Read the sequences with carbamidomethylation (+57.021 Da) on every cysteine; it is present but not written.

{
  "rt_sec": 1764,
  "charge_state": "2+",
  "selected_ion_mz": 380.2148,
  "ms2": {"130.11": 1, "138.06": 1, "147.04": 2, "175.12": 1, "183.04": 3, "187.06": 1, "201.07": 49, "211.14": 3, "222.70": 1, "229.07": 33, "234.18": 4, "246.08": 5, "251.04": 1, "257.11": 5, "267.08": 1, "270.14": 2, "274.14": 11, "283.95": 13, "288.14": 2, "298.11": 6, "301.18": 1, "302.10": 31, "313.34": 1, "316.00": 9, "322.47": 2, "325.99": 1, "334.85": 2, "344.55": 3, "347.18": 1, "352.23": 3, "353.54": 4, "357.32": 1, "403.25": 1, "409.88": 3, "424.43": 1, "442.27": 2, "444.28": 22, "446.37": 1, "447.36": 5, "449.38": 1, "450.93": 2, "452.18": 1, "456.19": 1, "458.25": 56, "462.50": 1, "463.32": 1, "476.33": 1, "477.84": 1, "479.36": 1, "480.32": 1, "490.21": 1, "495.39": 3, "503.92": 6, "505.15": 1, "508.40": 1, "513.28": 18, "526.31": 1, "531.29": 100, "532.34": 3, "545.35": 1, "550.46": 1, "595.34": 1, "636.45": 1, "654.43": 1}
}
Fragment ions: 234.18 y2 +SK; 444.28 y4 +PI; 531.29 y5 +S; 229.07 b2 +DL; 316.00 b3 +S; 513.28 y5-18; 257.11 y5-18^2; 211.14 b2-18; 298.11 b3-18; 201.07 a2; 532.34 y5+i
Proposed peptide: DLSPISK
Posterior probability: 99%
Modifications: none
Elemental formula: C33H58N8O12
Intensity explained: 56%
Bonds covered: 3 of 6
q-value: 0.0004
Protein: Voltage-dependent calcium channel gamma-3 subunit (Cacng3, Q9JJV5)
Protein's organism: Mus musculus
Measured neutral mass: 758.415 Da
Residues whose order the peaks leave open: D1-L2, P4-I5, S6-K7

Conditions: Species listed for the study: Mus musculus and Rattus norvegicus. Conditions of this sample: method: Orbitrap Elite, nanoLC-MS/MS, CID top-10, positive; genotype: wild type; treatment: affinity purification with anti-GluA1-4 antibody mix. Protease: trypsin. Fragmentation: CID. Fragments were measured at unit resolution, so match them within 0.5 m/z.